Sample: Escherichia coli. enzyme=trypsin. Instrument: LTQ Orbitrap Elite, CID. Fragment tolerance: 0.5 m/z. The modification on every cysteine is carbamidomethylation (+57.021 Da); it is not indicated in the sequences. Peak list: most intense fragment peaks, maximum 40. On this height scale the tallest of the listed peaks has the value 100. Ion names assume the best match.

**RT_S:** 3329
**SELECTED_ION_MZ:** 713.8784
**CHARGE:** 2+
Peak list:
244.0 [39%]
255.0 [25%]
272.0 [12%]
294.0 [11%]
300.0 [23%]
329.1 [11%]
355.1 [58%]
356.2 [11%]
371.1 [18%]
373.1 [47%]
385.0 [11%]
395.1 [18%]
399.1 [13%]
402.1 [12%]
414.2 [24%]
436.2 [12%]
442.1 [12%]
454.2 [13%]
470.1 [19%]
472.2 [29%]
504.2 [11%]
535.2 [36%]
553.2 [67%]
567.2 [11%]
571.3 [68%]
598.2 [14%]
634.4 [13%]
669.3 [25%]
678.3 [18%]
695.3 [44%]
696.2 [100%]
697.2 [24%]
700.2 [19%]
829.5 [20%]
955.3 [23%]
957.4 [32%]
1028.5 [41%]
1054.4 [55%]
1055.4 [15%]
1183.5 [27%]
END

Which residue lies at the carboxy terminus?
Lysine [K].

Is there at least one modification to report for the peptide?
Nope.

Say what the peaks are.
244.0 = y2+ +PK; 373.1 = y3+ +E; 472.2 = y4+ +V; 571.3 = y5+ +V; 700.2 = y6+ +E; 829.5 = y7+ +E; 957.4 = y8+ +Q; 1028.5 = y9+ +A; 300.0 = b3+ +VAE; 399.1 = b4+ +V; 470.1 = b5+ +A; 598.2 = b6+ +Q; 955.3 = b9+ +EEV; 1054.4 = b10+ +V; 1183.5 = b11+ +E; 355.1 = y3-H2O+; 454.2 = y4-H2O+; 553.2 = y5-H2O+; 272.0 = a3+; 371.1 = a4+; 442.1 = a5+; 356.2 = y3-H2O+ isotope; 1055.4 = b10+ isotope

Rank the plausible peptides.
VAEVAQEEVVEPK
Certainty: confident

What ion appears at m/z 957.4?
The peak at m/z 957.4 is the ion y8+, which here means the last 8 residues (QEEVVEPK), charge 1+.

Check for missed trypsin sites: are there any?
There are none.

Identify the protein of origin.
Translocation and assembly module subunit TamB (tamB, P39321), residues 185 to 197.

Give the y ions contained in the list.
y2, y3, y4, y5, y6, y7, y8 and y9.